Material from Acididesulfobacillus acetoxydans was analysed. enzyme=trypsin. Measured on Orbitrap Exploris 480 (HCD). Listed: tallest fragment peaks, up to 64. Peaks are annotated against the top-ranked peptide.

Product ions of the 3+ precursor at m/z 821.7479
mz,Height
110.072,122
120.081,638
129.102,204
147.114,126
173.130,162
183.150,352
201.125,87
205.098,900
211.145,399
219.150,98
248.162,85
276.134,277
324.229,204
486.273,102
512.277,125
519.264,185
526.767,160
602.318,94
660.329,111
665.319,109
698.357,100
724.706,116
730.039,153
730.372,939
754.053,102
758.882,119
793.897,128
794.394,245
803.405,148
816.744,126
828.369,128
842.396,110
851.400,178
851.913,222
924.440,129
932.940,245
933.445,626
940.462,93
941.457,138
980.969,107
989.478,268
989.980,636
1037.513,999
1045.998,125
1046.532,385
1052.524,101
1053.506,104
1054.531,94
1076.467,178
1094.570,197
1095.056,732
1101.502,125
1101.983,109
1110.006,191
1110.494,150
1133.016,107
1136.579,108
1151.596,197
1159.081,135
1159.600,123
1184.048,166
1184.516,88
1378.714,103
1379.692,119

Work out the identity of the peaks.
- y1, 147.114
- y2, 248.162
- y4, 512.277
- y6, 803.405
- y7, 940.462
- y8, 1037.513
- y8^2, 519.264
- y9, 1136.579
- y13^2, 793.897
- y14^2, 851.400
- y15^2, 932.940
- y16^2, 989.478
- y18^2, 1094.570
- y18^3, 730.039
- b2, 205.098
- b3, 276.134
- b5, 486.273
- b20^2, 1159.081
- y1-H2O, 129.102
- y14-H2O^2, 842.396
- y15-NH3^2, 924.440
- y16-NH3^2, 980.969
- int(PLL), 324.229
- immonium H, 110.072
- immonium F, 120.081
- y13^2 M+1, 794.394

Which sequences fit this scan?
FGAPLLYDAHNQVPHYQYTTK (99%)